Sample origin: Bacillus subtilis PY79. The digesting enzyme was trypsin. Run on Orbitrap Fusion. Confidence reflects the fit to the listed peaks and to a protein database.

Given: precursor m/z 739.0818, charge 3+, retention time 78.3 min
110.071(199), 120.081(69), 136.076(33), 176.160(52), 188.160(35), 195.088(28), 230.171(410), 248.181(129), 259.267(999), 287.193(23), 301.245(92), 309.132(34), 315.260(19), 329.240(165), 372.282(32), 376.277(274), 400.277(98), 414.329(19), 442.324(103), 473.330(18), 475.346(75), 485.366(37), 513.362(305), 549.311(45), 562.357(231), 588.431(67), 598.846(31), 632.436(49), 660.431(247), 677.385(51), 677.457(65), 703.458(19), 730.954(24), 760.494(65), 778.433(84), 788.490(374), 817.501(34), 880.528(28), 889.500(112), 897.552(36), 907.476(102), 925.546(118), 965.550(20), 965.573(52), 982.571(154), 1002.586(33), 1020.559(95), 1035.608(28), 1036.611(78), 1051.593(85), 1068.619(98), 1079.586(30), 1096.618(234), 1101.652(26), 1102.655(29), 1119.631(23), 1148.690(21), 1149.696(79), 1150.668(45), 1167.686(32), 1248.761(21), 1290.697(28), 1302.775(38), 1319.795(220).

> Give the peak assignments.
y1 376.277; y2 562.357; y3 677.385; y4 778.433; y5 907.476; y6 1020.559; y7 1119.631; y9 1290.697; b1 287.193; b2 400.277; b3 513.362; b4 660.431; b5 788.490; b6 925.546; b7 982.571; b8 1096.618; b7-17 965.550; b8-17 1079.586; a2 372.282; a3 485.366; a4 632.436; a5 760.494; a6 897.552; a8 1068.619; HG internal 195.088; HGN internal 309.132; imm H 110.071; imm F 120.081; whole tag 230.171

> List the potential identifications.
1. [TMT6plex]-GLLFQHGNVIETDWK[TMT6plex] 0.99